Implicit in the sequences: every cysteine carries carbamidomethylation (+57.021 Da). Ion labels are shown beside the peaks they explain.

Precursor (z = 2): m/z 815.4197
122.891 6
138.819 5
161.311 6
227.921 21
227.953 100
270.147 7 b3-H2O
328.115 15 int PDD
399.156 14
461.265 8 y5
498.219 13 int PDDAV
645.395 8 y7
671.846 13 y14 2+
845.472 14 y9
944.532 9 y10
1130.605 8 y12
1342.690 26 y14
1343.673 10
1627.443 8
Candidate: STVPDDAVEALAGSLGK
Conf.: 90%
Molecular formula: C69H116N18O27
Matched intensity: 42%
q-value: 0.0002
Measured neutral mass: 1628.825 Da
Order not shown by the fragments: S1-V3, P4-D5, D6-A7, E9-A10, L11-A12, G13-K17

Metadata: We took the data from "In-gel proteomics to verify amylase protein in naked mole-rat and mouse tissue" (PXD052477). Species in the dataset: Mus musculus and Heterocephalus glaber. The sample: extract: in-gel tryptic digest. Protein cleavage by trypsin. The instrument was Orbitrap Exploris 480, and the fragmentation method was HCD.